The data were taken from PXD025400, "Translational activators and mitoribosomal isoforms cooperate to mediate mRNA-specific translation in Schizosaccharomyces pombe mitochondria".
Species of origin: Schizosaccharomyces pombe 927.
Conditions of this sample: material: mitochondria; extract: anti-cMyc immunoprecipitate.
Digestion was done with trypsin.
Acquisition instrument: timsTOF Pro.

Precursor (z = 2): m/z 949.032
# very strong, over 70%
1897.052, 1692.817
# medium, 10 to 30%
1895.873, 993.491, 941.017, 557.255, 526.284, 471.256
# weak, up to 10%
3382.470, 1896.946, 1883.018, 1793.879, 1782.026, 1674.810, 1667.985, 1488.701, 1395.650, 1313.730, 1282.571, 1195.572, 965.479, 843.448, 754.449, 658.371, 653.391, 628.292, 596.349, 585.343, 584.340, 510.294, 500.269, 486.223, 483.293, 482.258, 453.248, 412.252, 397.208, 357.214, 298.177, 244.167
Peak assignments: 244.167 y2+ +PK, 412.252 y4+ +PA, 483.293 y5+ +A, 653.391 y7+ +GI, 754.449 y8+ +T, 1313.730 y13+, 1667.985 y16+ +KLI, 1782.026 y17+ +N, 471.256 b4+, 584.340 b5+ +I, 298.177 y3-NH3+, 453.248 b4-H2O+, 1897.052 precursor+
Putative peptide: DNKLIGNFQLTGIAPAPK, 99%
Mods: none
Formula: C86H141N23O25
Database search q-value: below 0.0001
Protein match: Iron-sulfur cluster biogenesis chaperone, mitochondrial (ssc1, P22774)
Taxon: Schizosaccharomyces pombe
Order taken from the database: K3-L4, G6-L10, G12-I13, P15-A16, P17-K18